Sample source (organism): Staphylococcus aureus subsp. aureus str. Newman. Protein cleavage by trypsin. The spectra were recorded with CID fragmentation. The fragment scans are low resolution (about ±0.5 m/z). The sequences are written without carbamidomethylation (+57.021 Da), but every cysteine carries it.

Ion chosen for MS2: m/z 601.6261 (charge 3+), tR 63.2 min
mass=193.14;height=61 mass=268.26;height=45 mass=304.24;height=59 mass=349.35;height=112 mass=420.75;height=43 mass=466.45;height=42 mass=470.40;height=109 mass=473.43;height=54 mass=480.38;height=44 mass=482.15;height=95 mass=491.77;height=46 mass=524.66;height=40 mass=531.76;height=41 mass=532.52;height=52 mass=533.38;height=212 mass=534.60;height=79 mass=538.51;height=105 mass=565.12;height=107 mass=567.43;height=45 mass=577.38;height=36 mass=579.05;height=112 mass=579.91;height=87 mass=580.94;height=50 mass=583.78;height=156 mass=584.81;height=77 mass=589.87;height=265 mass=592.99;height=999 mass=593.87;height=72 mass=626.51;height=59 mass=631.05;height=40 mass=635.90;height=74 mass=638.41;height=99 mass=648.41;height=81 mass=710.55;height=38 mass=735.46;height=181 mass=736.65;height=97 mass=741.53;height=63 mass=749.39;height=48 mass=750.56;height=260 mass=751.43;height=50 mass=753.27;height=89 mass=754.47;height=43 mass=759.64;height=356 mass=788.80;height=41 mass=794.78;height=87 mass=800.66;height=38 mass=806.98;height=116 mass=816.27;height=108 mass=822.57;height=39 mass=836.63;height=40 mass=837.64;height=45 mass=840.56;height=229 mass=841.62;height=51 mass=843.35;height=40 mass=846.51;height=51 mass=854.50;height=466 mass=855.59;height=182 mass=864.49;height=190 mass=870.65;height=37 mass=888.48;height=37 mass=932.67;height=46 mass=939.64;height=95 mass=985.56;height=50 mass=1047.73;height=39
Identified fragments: b(3)-H2O = 268.26; y(3) = 349.35; b(9)++ = 470.40; b(5)-NH3 = 480.38; y(9)++ = 482.15; y(5) = 533.38; b(6) = 626.51; b(12)++ = 635.90; y(6) = 648.41; y(7) = 735.46; y(7) iso1 = 736.65; b(7) = 741.53; y(14)-H2O++ = 750.56; y(14)++ = 759.64; y(15)-H2O++ = 806.98; y(15)++ = 816.27; b(8) = 840.56; b(8) iso1 = 841.62; y(8)-H2O = 846.51; y(8) = 864.49; b(9) = 939.64
First choice: ATLPNEDVVESDPSTTK
Confidence: confident
Modified residues: none
Calculated monoisotopic mass: 1801.8582 Da
Explained intensity: 38%
Species: Staphylococcus aureus
Observed mass: 1801.856 Da
Order taken from the database: A1-T2, P4-E6, P13-S14, T15-K17